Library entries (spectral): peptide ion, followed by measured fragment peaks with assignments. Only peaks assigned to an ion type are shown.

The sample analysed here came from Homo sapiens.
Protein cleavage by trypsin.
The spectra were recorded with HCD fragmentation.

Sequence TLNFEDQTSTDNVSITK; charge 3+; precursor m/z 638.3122
120.081 [97] imm F
129.103 [62] y1-18
130.086 [31] y1-17
147.113 [65] y1
161.093 [27] int TS-28
171.077 [33] int TS-18
187.145 [999] a2
189.087 [55] int TS
215.140 [331] b2
217.081 [15] int TD
228.135 [23] int LN
230.077 [24] int DN
230.150 [43] y2-18
234.124 [165] int NF-28
244.093 [56] int DQ
248.161 [216] y2
249.124 [26] int FE-28
262.120 [146] int NF
277.119 [46] int FE
327.131 [14] int DQT-18
329.183 [122] b3
345.144 [30] int DQT
355.126 [25] int EDQ-18
361.247 [63] y3
373.138 [28] int EDQ
391.162 [100] int NFE
448.278 [277] y4
473.749 [13] y9-18^2
476.250 [65] b4
506.188 [58] int NFED
547.348 [98] y5
587.286 [15] b5-18
605.295 [58] b5
661.391 [165] y6
702.318 [23] b6-18
720.323 [66] b6
776.417 [240] y7
830.368 [28] b7-18
831.358 [24] b7-17
848.380 [50] b7
859.452 [24] y8-18
860.443 [25] y8-17
877.465 [336] y8
931.418 [34] b8-18
946.492 [32] y9-18
947.479 [25] y9-17
964.498 [303] y9
1047.537 [28] y10-18
1065.545 [125] y10
1176.589 [23] y11-17
1290.631 [31] y12-18
1419.670 [13] y13-18
Posterior probability: 0.99

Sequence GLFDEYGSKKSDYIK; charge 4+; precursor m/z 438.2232
102.056 [36] imm E
120.081 [999] imm F
129.103 [269] y1-18
130.087 [143] y1-17
136.076 [203] imm Y
143.118 [529] a2
147.113 [177] y1
171.113 [56] b2
216.134 [22] int SK
217.082 [61] int DE-28
221.093 [12] int YG
235.108 [84] int FD-28
245.077 [77] int DE
260.197 [34] y2
263.103 [67] int FD
366.128 [19] int SDY
392.146 [18] int FDE
423.261 [36] y3
513.286 [48] y9^2
538.287 [11] y4
594.816 [52] y10^2
607.309 [16] y5-18
625.320 [44] y5
650.332 [24] y11-18^2
716.851 [47] y12^2
735.409 [14] y6-18
753.415 [35] y6
1025.563 [25] y9
Posterior probability: 0.99

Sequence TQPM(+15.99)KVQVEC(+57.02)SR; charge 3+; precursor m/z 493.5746
101.071 [281] imm Q
102.055 [65] imm E
112.087 [60] imm R-17
158.092 [81] y1-17
175.119 [403] y1
202.119 [95] a2
212.103 [115] b2-18
230.113 [489] b2
245.123 [69] y2-17
262.150 [95] y2
373.189 [160] int PM(+15.99)K
405.153 [80] y3-17
422.180 [322] y3
472.259 [92] int PM(+15.99)KV
503.260 [166] y8^2
544.776 [101] y9-64^2
551.223 [409] y4
576.779 [127] y9^2
650.290 [544] y5
683.347 [120] b6-18
701.368 [83] b6
760.336 [185] y6-18
761.328 [252] y6-17
778.349 [999] y6
877.418 [993] y7
1005.514 [708] y8
1088.544 [162] y9-64
Posterior probability: 0.99

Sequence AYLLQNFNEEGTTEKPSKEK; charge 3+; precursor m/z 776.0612
199.180 [85] int LL-28
207.112 [729] a2
226.082 [35] int NE-18
227.175 [46] int LL
235.108 [999] b2
242.150 [169] int LQ
244.094 [60] int NE
258.145 [82] y2-18
262.116 [71] int NF
276.157 [59] y2
313.188 [78] int KPS
348.192 [469] b3
442.232 [39] int EKPS
570.326 [66] y5-18
588.335 [539] y5
716.431 [159] y6
812.401 [68] y14^2
861.404 [60] b15-17^2
869.915 [209] b15^2
924.940 [179] y16-17^2
925.433 [233] y16-17^2 M+1
946.521 [81] y8
1104.587 [192] y10
1215.627 [67] y11-18
1222.590 [47] b10
1233.636 [93] y11
1262.550 [45] b11-17
1362.675 [64] y12
1476.721 [53] y13
Posterior probability: 0.90

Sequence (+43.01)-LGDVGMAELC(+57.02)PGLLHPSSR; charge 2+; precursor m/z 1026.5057
110.071 [72] imm H
127.086 [41] int PG-28
129.102 [107] a1
143.118 [35] int GL-28
155.082 [37] int PG
171.113 [64] int GL
175.119 [142] y1
201.087 [32] int AE
235.120 [86] int HP
262.151 [41] y2
272.125 [69] int GDV
314.170 [60] int AEL
329.147 [48] b3
349.184 [46] y3
403.167 [42] int ELC(+57.02)
421.259 [31] int GLLH
428.197 [45] int LC(+57.02)PG
428.224 [59] y4-18
429.208 [91] y4-17
446.236 [999] y4
518.308 [117] int PGLLH
566.264 [39] y5-17
583.296 [331] y5
616.279 [43] b6
696.380 [195] y6
798.340 [56] b8-18
809.465 [32] y7
816.353 [54] b8
866.479 [37] y8
946.515 [64] y9-17
963.537 [918] y9
1123.567 [399] y10
1236.650 [225] y11
1365.695 [141] y12
1436.731 [146] y13
Posterior probability: 0.99